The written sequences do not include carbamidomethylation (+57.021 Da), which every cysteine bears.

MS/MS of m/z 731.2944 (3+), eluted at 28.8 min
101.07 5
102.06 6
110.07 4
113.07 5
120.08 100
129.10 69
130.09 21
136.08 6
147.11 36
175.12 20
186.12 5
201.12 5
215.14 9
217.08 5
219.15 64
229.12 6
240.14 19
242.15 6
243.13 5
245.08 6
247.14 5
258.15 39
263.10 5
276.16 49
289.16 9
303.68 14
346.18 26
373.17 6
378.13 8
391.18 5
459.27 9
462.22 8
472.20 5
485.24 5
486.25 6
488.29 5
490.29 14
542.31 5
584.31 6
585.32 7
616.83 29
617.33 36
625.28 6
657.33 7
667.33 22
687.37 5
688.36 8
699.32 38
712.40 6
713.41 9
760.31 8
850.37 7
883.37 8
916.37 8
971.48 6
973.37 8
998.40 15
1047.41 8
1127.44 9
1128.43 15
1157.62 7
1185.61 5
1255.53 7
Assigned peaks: immonium E at 102.06 | immonium F at 120.08 | y1-H2O at 129.10 | y1-NH3 at 130.09 | immonium Y at 136.08 | y1 at 147.11 | internal ES at 217.08 | a2 at 219.15 | internal DE at 245.08 | b2 at 247.14 | y2-H2O at 258.15 | internal FD at 263.10 | y2 at 276.16 | y3-H2O at 373.17 | internal FDD at 378.13 | y3 at 391.18 | y4 at 462.22 | y5 at 625.28 | y7 at 883.37 | y16(2+) at 973.37 | y8 at 998.40 | y9 at 1127.44 | y10 at 1255.53
Peptide call: VFDDESDEKEDEEYADEK 0.99
Modified residues: none; Elemental formula: C91H130N20O43; Calculated mass: 2190.8601 Da; Error: +0.6 ppm; Bond coverage: 10 of 17; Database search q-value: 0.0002; From protein: 17S U2 SnRNP complex component HTATSF1 (HTATSF1, O43719); Residues: 637-654; Observed mass: 2190.861 Da; Order not shown by the fragments: V1-F2, D3-E8

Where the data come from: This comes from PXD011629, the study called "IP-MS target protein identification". Conditions of this sample: material: SDS-PAGE gel band of immunoprecipitate; treatment: immunoprecipitation with monoclonal antibody; extract: antibody pull-down, in-gel digest. Digestion protease: trypsin. Fragmentation used: HCD.